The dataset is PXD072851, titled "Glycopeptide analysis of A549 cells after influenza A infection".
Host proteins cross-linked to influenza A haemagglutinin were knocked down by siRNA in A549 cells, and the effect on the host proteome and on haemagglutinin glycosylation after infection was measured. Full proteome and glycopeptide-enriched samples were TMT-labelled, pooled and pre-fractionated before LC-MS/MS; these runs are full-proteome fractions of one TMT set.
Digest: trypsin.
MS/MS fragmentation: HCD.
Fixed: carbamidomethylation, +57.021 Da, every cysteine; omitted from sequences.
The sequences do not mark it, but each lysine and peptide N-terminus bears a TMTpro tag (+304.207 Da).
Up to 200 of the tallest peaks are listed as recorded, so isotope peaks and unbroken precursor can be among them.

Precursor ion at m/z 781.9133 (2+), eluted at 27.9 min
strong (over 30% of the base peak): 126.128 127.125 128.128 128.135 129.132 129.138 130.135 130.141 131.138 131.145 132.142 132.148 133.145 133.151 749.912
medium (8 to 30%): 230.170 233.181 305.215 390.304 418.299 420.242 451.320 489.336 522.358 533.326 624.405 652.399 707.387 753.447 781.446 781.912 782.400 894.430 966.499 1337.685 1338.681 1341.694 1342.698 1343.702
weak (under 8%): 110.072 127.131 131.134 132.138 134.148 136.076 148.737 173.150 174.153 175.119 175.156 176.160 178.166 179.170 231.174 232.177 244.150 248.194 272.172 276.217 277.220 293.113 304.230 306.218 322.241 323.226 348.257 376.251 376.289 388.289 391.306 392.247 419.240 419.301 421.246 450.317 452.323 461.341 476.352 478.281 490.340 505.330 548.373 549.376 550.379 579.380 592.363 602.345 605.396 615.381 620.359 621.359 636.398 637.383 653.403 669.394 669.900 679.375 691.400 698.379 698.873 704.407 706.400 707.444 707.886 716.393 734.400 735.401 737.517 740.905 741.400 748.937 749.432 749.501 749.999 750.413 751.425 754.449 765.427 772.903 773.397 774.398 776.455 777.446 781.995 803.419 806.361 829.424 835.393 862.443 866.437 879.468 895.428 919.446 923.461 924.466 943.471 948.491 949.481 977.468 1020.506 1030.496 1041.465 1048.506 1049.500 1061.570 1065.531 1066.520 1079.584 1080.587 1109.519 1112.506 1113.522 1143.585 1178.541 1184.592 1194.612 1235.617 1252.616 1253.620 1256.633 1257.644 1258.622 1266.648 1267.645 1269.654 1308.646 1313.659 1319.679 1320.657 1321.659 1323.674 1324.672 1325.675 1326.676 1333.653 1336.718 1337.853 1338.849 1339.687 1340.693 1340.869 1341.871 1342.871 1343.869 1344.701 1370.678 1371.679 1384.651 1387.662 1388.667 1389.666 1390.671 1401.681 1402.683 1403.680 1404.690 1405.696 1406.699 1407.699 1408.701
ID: DISNCM[+15.9949]AK (confidence 99%)
Chemical formula: C52[13C]14H113N13[15N]4O21S2 | Calculated mass: 1561.8089 Da | Share of listed intensity explained: 71% | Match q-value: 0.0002
Peak labels: 126.128 = reporter, 127.125 = reporter, 127.131 = reporter, 128.128 = reporter, 128.135 = reporter, 129.132 = reporter, 129.138 = reporter, 130.135 = reporter, 130.141 = reporter, 131.134 = reporter, 131.138 = reporter, 131.145 = reporter, 132.138 = reporter, 132.142 = reporter, 132.148 = reporter, 133.145 = reporter, 133.151 = reporter, 134.148 = reporter, 305.215 = whole tag, 306.218 = whole tag 13C, 392.247 = a1, 420.242 = b1, 421.246 = b1 13C, 451.320 = y1, 452.323 = y1 13C, 505.330 = a2, 522.358 = y2, 533.326 = b2, 592.363 = a3, 602.345 = b3-H2O, 605.396 = y3-CH4SO, 620.359 = b3, 621.359 = b3 13C, 669.394 = y3, 716.393 = b4-H2O, 734.400 = b4, 735.401 = b4 13C, 749.912 = precursor-CH4SO++, 750.413 = precursor-CH4SO++ 13C, 765.427 = y4-CH4SO, 772.903 = precursor-H2O++, 773.397 = precursor-NH3++, 781.912 = precursor++, 829.424 = y4, 866.437 = a5, 879.468 = y5-CH4SO, 894.430 = b5, 895.428 = b5 13C, 943.471 = y5, 966.499 = y6-CH4SO, 977.468 = b6-CH4SO, 1030.496 = y6, 1041.465 = b6, 1048.506 = b7-CH4SO, 1049.500 = b7-CH4SO 13C, 1079.584 = y7-CH4SO, 1080.587 = y7-CH4SO 13C, 1112.506 = b7, 1143.585 = y7